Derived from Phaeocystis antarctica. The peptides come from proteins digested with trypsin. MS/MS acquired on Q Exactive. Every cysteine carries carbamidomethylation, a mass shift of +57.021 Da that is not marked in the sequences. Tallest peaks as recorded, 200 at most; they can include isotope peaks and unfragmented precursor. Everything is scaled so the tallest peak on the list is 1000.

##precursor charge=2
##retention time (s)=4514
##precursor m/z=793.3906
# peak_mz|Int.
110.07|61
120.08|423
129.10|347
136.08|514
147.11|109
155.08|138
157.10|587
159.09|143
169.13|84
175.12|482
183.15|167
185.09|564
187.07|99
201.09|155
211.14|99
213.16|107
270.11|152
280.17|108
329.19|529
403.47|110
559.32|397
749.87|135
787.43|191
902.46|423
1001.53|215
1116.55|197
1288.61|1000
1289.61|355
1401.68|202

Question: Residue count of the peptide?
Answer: It contains 15 residues.

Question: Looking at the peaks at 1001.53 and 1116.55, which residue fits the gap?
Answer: The residue mass of aspartate (D) is 115.03, which matches the gap of 115.02.

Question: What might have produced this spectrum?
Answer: SPLGDDVDLDALAER
Estimated confidence: 99%

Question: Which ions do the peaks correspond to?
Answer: 1288.61 [y12], 157.10 [a2], 185.09 [b2], 175.12 [y1], 902.46 [y8], 559.32 [y5], 1289.61 [y12 isotope], 1001.53 [y9], 1401.68 [y13], 1116.55 [y10], 787.43 [y7], 183.15 [int. PL-CO], 201.09 [int. AE], 749.87 [y14++], 280.17 [b3-H2O], 187.07 [int. DA], 211.14 [int. PL]

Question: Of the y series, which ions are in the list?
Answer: y1, y5, y7, y8, y9, y10, y12, y13 and y14.